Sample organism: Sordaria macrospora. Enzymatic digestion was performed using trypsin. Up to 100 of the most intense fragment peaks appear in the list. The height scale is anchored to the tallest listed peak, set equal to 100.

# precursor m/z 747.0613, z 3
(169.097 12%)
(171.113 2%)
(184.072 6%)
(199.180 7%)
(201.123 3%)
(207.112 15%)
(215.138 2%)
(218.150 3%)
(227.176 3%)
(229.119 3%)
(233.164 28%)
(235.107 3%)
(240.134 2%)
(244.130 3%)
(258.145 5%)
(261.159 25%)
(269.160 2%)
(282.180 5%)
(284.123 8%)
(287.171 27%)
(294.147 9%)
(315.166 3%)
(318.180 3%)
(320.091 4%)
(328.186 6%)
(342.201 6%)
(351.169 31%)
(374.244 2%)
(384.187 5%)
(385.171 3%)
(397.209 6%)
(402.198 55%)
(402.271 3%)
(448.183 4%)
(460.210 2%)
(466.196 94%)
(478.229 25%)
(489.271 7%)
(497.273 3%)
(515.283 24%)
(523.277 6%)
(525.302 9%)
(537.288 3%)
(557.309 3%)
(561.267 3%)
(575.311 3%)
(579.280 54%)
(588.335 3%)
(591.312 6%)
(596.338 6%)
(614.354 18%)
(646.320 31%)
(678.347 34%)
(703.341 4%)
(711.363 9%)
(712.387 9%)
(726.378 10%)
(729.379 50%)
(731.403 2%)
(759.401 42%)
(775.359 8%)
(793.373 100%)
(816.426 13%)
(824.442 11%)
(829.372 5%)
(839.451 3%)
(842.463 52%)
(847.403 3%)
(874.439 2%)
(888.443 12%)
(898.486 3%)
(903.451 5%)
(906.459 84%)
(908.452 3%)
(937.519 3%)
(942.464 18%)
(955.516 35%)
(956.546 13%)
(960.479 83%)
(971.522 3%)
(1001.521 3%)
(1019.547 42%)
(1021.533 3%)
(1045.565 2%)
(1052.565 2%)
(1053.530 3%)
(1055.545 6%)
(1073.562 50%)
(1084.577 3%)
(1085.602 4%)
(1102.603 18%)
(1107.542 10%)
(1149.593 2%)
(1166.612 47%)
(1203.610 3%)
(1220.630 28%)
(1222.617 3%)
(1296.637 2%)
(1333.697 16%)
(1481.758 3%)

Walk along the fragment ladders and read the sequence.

The precursor ion at m/z 747.0613 carries charge 3+, so its neutral mass is 2238.162 Da.

The y-ion series, read from the C-terminus, with a start of 19.018 (water plus a proton):
y2 294.147: +275.129 = a gap that may be F + Q, or K + M(+15.99) (this step gives no order)
y3 351.169: +57.022 = G
y4 466.196: +115.027 = maybe D
y5 579.280: +113.084 = L/I
y6 678.347: +99.067 = V
y7 793.373: +115.026 = D
y8 906.459: +113.086 = L/I
y9 1019.547: +113.088 = L/I
y10 1166.612: +147.065 = F
Last y -> MH+ (whole peptide): 1072.56 = a stretch that the mass alone does not identify

The b series is read from the N-terminus and starts from a proton (1.007):
b2 235.107: +234.100 = a gap that may be A + Y, or F + S, or H + P (this step gives no order)
b4 478.229: +243.122 = a gap that may be D + K, or R + S (this step gives no order)
b6 646.320: +168.091 = a gap that may be A + P (this step gives no order)
b7 759.401: +113.081 = L/I
b8 816.426: +57.025 = G
b9 903.451: +87.025 = S
b10 960.479: +57.028 = G
b11 1073.562: +113.083 = L/I
b12 1220.630: +147.068 = F

Partial sequence: [gap 234.100][gap 243.122][gap 168.091]LGSGLFLLDVL[gap 115.027]G[gap 275.129]. Mass does not tell L from I, so L stands for either.

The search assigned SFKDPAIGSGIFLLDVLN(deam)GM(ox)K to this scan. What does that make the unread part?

234.100 Da is SF, whose residues add up to 234.100.
243.122 Da is KD, whose residues add up to 243.122.
168.091 Da is PA, whose residues add up to 168.090.
115.027 Da is N(deam), whose residues add up to 115.027.
275.129 Da is M(ox)K, whose residues add up to 275.130.
Its calculated mass is 2238.161 Da, and the precursor gives 2238.162.

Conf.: 0.99
Assigned peaks:
int(PA): 169.097
int(IG): 171.113
int(LL-CO): 199.180
int(LD-CO): 201.123
a2: 207.112
int(LL): 227.176
int(LD): 229.119
int(IF-CO): 233.164
b2: 235.107
int(IGS-H2O): 240.134
int(KD): 244.130
int(IGS): 258.145
int(IF): 261.159
int(PAI): 282.180
int(DPA): 284.123
y3-CH4SO: 287.171
y2: 294.147
int(IGSG): 315.166
int(GIF): 318.180
int(N(deam)GM(ox)): 320.091
int(LDV): 328.186
int(LLD): 342.201
y3: 351.169
int(IFL): 374.244
int(DPAI): 397.209
y4-CH4SO: 402.198
y4-H2O: 448.183
y4: 466.196
b4: 478.229
int(FLLD): 489.271
y5-CH4SO: 515.283
b11++: 537.288
y5: 579.280
y6-CH4SO: 614.354
b6: 646.320
y6: 678.347
y7-CH4SO: 729.379
a7: 731.403
b7: 759.401
y7-H2O: 775.359
y7: 793.373
b8: 816.426
y16-NH3++: 824.442
y8-CH4SO: 842.463
y8-H2O: 888.443
b9: 903.451
y8: 906.459
b10-H2O: 942.464
b10: 960.479
y9-H2O: 1001.521
y9: 1019.547
a11: 1045.565
b11-H2O: 1055.545
b11: 1073.562
y10-NH3: 1149.593
y10: 1166.612
b12-NH3: 1203.610
b12: 1220.630